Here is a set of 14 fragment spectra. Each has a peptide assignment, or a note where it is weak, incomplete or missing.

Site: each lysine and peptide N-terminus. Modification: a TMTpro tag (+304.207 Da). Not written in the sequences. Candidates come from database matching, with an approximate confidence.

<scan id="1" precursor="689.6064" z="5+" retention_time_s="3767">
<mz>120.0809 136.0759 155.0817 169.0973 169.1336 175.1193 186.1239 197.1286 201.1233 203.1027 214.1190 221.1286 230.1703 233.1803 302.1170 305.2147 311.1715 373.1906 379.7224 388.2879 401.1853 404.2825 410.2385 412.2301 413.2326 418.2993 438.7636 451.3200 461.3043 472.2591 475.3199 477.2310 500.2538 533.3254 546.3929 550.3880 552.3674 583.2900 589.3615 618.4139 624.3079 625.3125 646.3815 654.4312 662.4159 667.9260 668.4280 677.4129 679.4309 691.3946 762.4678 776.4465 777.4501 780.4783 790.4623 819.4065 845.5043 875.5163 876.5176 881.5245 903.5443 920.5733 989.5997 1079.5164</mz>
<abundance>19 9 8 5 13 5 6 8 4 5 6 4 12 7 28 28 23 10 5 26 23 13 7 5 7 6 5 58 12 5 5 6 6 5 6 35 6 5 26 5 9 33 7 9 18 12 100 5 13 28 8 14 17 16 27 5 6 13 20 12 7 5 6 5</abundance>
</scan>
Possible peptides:
1. VETGVLKPGM[Oxidation]VVTFAPVNVTTEVK (90%)
Assignments:
- 451.3200: y1
- 550.3880: y2
- 679.4309: y3
- 780.4783: y4
- 881.5245: y5
- 404.2825: b1
- 533.3254: b2
- 691.3946: b4
- 790.4623: b5
- 903.5443: b6
- 668.4280: b7²⁺
- 762.4678: y4-H2O
- 155.0817: int(PG)
- 169.0973: int(AP)
- 169.1336: int(PV-CO)
- 186.1239: int(VN-CO)
- 197.1286: int(PV)
- 201.1233: int(VT)
- 203.1027: int(TT)
- 214.1190: int(VN)
- 302.1170: int(PGM[Oxidation])
- 311.1715: int(PVN)
- 401.1853: int(PGM[Oxidation]V)
- 410.2385: int(PVNV)
- 500.2538: int(PGM[Oxidation]VV)
- 546.3929: int(LK)
- 120.0809: imm F
- 305.2147: whole tag

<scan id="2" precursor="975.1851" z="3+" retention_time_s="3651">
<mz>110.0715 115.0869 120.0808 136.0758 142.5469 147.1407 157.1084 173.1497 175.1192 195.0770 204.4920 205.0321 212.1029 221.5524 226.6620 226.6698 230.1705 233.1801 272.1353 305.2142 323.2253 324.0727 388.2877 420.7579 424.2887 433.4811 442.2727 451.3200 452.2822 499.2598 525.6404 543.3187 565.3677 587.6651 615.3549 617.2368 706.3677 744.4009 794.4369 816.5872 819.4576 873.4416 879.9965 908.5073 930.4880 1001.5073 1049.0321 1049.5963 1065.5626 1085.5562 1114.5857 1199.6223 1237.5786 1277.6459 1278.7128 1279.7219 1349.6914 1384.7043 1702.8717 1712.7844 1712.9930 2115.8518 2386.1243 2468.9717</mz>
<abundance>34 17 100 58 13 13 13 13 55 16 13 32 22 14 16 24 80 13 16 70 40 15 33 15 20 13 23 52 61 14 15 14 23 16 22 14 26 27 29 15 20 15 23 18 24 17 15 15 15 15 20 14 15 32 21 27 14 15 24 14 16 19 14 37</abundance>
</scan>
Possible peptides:
1. FINDQYEKYLQEEVNINR (99%)
Assignments:
- 175.1192: y1
- 615.3549: y5
- 744.4009: y6
- 873.4416: y7
- 1001.5073: y8
- 1114.5857: y9
- 1277.6459: y10
- 1065.5626: y14²⁺
- 452.2822: b1
- 565.3677: b2
- 794.4369: b4
- 1085.5562: b6
- 157.1084: y1-H2O
- 272.1353: y2-NH3
- 499.2598: y4-NH3
- 424.2887: a1
- 120.0808: imm F
- 136.0758: imm Y
- 305.2142: whole tag

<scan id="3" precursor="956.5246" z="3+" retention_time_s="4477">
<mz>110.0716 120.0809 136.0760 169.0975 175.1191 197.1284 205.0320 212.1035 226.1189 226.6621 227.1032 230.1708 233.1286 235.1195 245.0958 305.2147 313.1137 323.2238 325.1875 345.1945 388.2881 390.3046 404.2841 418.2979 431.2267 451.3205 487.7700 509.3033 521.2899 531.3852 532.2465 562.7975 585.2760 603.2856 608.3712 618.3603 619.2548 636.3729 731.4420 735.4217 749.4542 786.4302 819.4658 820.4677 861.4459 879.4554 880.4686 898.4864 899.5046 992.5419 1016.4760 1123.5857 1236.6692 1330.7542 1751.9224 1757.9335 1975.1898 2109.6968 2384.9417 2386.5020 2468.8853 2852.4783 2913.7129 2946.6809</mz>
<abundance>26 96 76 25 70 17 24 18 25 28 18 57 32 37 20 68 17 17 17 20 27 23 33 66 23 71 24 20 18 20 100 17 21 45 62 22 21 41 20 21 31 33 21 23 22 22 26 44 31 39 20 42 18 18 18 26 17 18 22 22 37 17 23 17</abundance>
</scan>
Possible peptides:
1. LMNESLMLVTALNPHIGYDK (90%)
Assignments:
- 451.3205: y1
- 786.4302: y4
- 418.2979: b1
- 879.4554: b5
- 992.5419: b6
- 1123.5857: b7
- 1236.6692: b8
- 861.4459: b5-H2O
- 390.3046: a1
- 325.1875: int(LNP)
- 110.0716: imm H
- 136.0760: imm Y
- 305.2147: whole tag

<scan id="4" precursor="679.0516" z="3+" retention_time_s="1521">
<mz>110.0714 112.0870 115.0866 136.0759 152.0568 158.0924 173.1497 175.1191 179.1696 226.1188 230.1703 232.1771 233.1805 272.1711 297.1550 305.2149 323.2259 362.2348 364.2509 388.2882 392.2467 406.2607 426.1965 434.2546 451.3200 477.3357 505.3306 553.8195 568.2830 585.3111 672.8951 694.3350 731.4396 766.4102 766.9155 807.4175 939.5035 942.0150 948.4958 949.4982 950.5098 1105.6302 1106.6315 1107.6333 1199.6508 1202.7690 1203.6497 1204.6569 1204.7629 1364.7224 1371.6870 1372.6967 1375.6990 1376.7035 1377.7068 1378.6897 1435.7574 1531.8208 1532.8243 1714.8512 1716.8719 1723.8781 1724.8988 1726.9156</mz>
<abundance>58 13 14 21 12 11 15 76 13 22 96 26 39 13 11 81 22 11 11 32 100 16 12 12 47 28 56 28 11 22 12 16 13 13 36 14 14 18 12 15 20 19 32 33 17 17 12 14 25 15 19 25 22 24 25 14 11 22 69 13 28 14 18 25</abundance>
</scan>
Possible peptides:
1. SIPAGAEPGEKGSAR (90%)
Assignments:
- 175.1191: y1
- 1105.6302: y8
- 392.2467: b1
- 505.3306: b2
- 158.0924: y1-NH3
- 364.2509: a1
- 477.3357: a2
- 112.0870: imm R-NH3
- 305.2149: whole tag

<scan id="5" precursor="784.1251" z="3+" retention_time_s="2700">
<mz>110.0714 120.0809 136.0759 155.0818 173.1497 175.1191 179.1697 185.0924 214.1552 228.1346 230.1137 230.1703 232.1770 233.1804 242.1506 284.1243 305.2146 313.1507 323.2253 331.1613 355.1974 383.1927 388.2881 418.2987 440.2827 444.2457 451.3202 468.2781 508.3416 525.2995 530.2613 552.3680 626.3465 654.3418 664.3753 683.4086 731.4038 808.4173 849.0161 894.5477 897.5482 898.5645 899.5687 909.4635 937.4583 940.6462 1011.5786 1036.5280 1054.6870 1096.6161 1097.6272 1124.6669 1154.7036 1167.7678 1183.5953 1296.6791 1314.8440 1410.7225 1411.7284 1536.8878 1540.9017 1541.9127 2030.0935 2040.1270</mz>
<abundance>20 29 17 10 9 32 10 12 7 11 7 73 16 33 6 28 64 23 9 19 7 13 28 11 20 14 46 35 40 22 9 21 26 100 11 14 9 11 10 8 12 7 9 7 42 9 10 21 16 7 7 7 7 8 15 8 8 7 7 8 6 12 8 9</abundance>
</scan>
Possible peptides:
1. YGEPGEVFINKGK (99%)
Assignments:
- 451.3202: y1
- 508.3416: y2
- 940.6462: y3
- 1054.6870: y4
- 1167.7678: y5
- 1314.8440: y6
- 849.0161: y10²⁺
- 468.2781: b1
- 525.2995: b2
- 654.3418: b3
- 808.4173: b5
- 937.4583: b6
- 1036.5280: b7
- 1183.5953: b8
- 1296.6791: b9
- 1410.7225: b10
- 440.2827: a1
- 626.3465: a3
- 909.4635: a6
- 155.0818: int(PG)
- 228.1346: int(IN)
- 284.1243: int(GEP)
- 383.1927: int(PGEV)
- 530.2613: int(PGEVF)
- 120.0809: imm F
- 136.0759: imm Y
- 305.2146: whole tag
- 1411.7284: b10+i

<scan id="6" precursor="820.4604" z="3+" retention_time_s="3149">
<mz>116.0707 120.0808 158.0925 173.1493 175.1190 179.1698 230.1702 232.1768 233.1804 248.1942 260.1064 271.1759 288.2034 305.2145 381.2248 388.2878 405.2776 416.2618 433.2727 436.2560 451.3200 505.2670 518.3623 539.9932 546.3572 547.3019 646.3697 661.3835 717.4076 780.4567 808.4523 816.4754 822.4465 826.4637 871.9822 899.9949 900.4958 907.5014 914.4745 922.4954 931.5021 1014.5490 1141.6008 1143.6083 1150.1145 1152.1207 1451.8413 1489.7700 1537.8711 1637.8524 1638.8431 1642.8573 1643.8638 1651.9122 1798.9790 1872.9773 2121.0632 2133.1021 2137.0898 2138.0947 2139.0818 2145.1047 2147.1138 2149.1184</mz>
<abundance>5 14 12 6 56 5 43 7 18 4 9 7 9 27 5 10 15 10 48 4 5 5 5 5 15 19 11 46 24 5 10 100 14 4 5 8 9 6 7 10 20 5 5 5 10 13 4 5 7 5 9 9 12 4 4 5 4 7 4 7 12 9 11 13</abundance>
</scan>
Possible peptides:
1. QLDFNSSKDVAVMQLR (99%)
Assignments:
- 175.1190: y1
- 288.2034: y2
- 416.2618: y3
- 547.3019: y4
- 646.3697: y5
- 717.4076: y6
- 816.4754: y7
- 931.5021: y8
- 1537.8711: y11
- 1651.9122: y12
- 826.4637: y12²⁺
- 1798.9790: y13
- 899.9949: y13²⁺
- 433.2727: b1
- 546.3572: b2
- 661.3835: b3
- 808.4523: b4
- 922.4954: b5
- 822.4465: b9²⁺
- 871.9822: b10²⁺
- 907.5014: b11²⁺
- 158.0925: y1-NH3
- 271.1759: y2-NH3
- 914.4745: y8-NH3
- 405.2776: a1
- 518.3623: a2
- 780.4567: a4
- 260.1064: int(MQ)
- 120.0808: imm F
- 305.2145: whole tag
- 900.4958: y13²⁺+i

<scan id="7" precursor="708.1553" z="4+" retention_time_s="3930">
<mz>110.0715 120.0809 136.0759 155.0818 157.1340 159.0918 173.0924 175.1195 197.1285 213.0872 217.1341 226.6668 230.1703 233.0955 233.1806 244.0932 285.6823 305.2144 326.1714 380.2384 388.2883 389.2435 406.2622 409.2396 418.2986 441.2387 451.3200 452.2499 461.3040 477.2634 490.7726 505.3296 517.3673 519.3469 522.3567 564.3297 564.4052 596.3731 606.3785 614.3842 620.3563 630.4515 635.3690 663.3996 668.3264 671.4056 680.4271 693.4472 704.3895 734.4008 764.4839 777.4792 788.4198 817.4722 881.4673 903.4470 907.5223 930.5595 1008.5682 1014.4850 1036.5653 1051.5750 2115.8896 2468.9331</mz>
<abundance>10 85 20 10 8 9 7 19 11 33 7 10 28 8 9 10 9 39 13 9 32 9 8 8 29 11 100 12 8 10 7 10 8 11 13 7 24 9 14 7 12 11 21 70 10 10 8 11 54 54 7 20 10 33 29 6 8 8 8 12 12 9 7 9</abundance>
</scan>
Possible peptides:
1. TVDNFVALATGEKGFGYK (99%)
Assignments:
- 451.3200: y1
- 614.3842: y2
- 671.4056: y3
- 406.2622: b1
- 505.3296: b2
- 620.3563: b3
- 734.4008: b4
- 881.4673: b5
- 1051.5750: b7
- 596.3731: y2-H2O
- 120.0809: imm F
- 136.0759: imm Y
- 305.2144: whole tag

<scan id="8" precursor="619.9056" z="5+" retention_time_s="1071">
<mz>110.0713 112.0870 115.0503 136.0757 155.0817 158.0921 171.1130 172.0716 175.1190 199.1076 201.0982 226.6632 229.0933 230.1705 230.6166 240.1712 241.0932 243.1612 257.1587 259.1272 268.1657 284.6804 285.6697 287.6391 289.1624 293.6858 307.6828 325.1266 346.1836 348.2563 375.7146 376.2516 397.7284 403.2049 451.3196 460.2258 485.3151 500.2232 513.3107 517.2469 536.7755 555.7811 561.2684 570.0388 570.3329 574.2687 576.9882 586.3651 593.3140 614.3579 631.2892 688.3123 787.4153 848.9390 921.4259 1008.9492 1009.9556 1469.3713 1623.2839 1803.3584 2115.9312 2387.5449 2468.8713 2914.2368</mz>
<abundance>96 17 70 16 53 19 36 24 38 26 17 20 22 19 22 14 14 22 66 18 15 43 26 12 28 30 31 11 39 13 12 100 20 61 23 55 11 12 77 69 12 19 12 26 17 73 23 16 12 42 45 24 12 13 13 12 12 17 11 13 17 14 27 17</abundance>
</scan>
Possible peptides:
1. AHTPTPGIYMGRPTHSGGGGGGGGGGGGGGGGR (90%)
Assignments:
- 175.1190: y1
- 289.1624: y3
- 346.1836: y4
- 403.2049: y5
- 460.2258: y6
- 230.6166: y6²⁺
- 517.2469: y7
- 259.1272: y7²⁺
- 574.2687: y8
- 287.6391: y8²⁺
- 631.2892: y9
- 688.3123: y10
- 1008.9492: y25²⁺
- 376.2516: b1
- 513.3107: b2
- 257.1587: b2²⁺
- 614.3579: b3
- 307.6828: b3²⁺
- 158.0921: y1-NH3
- 500.2232: y7-NH3
- 397.7284: b5-H2O²⁺
- 348.2563: a1
- 485.3151: a2
- 586.3651: a3
- 115.0503: int(GG)
- 155.0817: int(PG)
- 171.1130: int(GI)
- 172.0716: int(GGG)
- 199.1076: int(TP)
- 229.0933: int(GGGG)
- 268.1657: int(PGI)
- 110.0713: imm H
- 112.0870: imm R-NH3
- 136.0757: imm Y

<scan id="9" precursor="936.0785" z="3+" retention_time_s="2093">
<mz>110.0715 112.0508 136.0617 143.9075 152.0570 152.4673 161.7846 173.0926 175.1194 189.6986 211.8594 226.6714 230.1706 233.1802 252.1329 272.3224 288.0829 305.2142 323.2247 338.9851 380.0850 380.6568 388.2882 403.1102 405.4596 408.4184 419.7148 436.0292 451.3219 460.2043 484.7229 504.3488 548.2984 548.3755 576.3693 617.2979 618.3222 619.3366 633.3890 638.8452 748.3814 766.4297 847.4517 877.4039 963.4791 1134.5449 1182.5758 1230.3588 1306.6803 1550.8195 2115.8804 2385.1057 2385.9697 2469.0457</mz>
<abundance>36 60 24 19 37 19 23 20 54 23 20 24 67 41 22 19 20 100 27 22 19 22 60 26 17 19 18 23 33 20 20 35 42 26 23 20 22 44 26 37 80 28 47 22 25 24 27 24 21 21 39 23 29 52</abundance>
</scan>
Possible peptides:
1. ENAEVDGDDDAEEM[Oxidation]EAKAED (90%)
Assignments:
- 766.4297: y4
- 548.2984: b2
- 619.3366: b3
- 748.3814: b4
- 847.4517: b5
- 1134.5449: b8
- 305.2142: whole tag

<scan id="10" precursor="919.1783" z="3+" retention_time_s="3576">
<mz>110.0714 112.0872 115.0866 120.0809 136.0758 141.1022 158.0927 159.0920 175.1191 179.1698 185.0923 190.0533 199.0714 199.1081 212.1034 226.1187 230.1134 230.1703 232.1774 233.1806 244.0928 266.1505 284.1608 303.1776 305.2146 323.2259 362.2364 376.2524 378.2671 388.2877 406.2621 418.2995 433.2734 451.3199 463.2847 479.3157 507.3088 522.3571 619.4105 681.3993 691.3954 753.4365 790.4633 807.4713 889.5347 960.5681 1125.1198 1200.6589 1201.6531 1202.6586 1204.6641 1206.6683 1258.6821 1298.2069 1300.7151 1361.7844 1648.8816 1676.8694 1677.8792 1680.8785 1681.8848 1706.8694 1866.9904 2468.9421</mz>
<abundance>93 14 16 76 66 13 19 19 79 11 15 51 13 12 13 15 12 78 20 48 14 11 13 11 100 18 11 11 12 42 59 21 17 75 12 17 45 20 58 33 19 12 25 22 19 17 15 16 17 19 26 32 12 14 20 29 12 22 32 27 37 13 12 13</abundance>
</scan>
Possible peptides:
1. TTPSVVAFTADGERLVGMPAK (99%)
Assignments:
- 451.3199: y1
- 522.3571: y2
- 619.4105: y3
- 807.4713: y5
- 1361.7844: y10
- 681.3993: y10²⁺
- 1866.9904: y15
- 1125.1198: y19²⁺
- 406.2621: b1
- 507.3088: b2
- 691.3954: b4
- 790.4633: b5
- 889.5347: b6
- 960.5681: b7
- 378.2671: a1
- 479.3157: a2
- 244.0928: int(ADG)
- 266.1505: int(PSV-H2O)
- 284.1608: int(PSV)
- 112.0872: imm R-NH3
- 120.0809: imm F
- 305.2146: whole tag

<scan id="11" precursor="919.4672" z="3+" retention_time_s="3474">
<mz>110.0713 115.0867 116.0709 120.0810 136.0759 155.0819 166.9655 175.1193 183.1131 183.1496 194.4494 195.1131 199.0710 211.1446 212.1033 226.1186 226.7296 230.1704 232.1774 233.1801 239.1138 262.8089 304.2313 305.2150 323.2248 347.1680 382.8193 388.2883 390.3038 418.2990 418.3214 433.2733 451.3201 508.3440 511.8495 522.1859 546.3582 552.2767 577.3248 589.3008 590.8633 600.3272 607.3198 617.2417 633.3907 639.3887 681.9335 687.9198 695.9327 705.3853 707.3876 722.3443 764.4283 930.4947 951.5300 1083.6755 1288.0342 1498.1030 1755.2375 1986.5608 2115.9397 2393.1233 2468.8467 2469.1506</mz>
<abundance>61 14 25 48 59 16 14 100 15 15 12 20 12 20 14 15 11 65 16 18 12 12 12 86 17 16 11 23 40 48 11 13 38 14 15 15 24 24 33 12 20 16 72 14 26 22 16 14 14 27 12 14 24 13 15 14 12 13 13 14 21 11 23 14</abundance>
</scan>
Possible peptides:
1. IQSMLGNYDEM[Oxidation]KDFIGDR (85%)
2. IQSM[Oxidation]LGNYDEMKDFIGDR (5%)
Assignments for the first candidate:
- 175.1193: y1
- 347.1680: y3
- 607.3198: y5
- 722.3443: y6
- 418.2990: b1
- 546.3582: b2
- 633.3907: b3
- 764.4283: b4
- 390.3038: a1
- 522.1859: int(NYDE)
- 120.0810: imm F
- 136.0759: imm Y
- 305.2150: whole tag

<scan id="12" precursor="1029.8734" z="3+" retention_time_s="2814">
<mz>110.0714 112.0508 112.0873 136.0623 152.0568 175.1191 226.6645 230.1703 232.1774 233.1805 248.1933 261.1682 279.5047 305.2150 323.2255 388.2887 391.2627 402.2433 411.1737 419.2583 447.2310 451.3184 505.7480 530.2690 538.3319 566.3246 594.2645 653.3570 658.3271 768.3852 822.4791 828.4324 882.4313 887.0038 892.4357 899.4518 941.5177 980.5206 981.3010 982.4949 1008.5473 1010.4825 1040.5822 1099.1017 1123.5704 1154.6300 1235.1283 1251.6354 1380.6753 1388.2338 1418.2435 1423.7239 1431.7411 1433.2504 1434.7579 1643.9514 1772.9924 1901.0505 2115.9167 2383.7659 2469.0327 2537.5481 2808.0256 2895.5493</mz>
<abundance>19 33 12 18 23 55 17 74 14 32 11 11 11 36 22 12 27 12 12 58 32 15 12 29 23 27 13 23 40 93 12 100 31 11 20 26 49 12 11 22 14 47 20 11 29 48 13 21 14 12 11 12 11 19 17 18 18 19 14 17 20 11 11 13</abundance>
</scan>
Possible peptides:
1. NFSDNQLQEGKNVIGLQM[Oxidation]GTNR (99%)
Assignments:
- 175.1191: y1
- 447.2310: y4
- 594.2645: y5
- 892.4357: y8
- 419.2583: b1
- 566.3246: b2
- 653.3570: b3
- 768.3852: b4
- 882.4313: b5
- 1010.4825: b6
- 1123.5704: b7
- 1251.6354: b8
- 1380.6753: b9
- 530.2690: y5-CH4SO
- 658.3271: y6-CH4SO
- 828.4324: y8-CH4SO
- 941.5177: y9-CH4SO
- 1040.5822: y10-CH4SO
- 1154.6300: y11-CH4SO
- 1643.9514: y13-CH4SO
- 1772.9924: y14-CH4SO
- 1901.0505: y15-CH4SO
- 391.2627: a1
- 538.3319: a2
- 982.4949: a6
- 1008.5473: parent-CH4SO³⁺
- 112.0873: imm R-NH3
- 305.2150: whole tag

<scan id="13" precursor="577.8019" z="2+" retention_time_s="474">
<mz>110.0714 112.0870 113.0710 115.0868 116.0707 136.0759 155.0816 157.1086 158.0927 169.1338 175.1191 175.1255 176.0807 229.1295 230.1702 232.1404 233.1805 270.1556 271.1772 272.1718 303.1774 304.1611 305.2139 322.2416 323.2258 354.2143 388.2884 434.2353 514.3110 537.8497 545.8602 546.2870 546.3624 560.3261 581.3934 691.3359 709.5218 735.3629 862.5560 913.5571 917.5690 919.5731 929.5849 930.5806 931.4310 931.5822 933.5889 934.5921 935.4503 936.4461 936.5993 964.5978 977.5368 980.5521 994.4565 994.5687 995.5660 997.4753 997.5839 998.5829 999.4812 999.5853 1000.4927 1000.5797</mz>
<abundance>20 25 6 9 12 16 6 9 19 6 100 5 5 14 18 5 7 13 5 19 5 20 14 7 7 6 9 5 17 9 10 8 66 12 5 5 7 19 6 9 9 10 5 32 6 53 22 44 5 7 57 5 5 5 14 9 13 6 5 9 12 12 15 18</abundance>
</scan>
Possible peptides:
1. DATESTAR (90%)
Assignments:
- 175.1191: y1
- 434.2353: y4
- 735.3629: y7
- 157.1086: y1-H2O
- 158.0927: y1-NH3
- 229.1295: y2-NH3
- 112.0870: imm R-NH3
- 305.2139: whole tag

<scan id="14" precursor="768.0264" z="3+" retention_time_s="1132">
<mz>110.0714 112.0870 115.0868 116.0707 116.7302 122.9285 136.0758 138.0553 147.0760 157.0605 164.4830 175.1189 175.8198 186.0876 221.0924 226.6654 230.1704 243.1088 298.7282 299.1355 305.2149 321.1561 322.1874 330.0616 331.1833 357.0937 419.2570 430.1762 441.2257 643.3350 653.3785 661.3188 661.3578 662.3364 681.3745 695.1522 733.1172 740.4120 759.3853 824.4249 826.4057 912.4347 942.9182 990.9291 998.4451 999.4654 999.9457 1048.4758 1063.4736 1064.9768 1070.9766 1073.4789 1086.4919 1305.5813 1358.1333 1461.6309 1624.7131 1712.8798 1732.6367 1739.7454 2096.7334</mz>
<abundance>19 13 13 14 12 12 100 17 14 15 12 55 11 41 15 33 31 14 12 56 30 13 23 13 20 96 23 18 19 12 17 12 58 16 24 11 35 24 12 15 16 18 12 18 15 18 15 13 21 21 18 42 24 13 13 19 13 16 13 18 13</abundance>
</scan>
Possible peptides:
1. NQGGYGGSSSSSSYGSGRRF (60%)
Assignments:
- 322.1874: y2
- 419.2570: b1
- 661.3578: b4
- 824.4249: b5
- 662.3364: y6-NH3
- 331.1833: y6-H2O²⁺
- 912.4347: y8-NH3
- 999.4654: y9-NH3
- 1086.4919: y10-NH3
- 1461.6309: y15-NH3
- 1624.7131: y16-NH3
- 243.1088: int(QGG)
- 112.0870: imm R-NH3
- 136.0758: imm Y
- 305.2149: whole tag

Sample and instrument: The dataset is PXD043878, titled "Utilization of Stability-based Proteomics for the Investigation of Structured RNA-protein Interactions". The sample was obtained from Homo sapiens. Sample details: strain: LNCaP; material: nuclear lysate. The digestion used trypsin. Instrument: Orbitrap Exploris 480, HCD.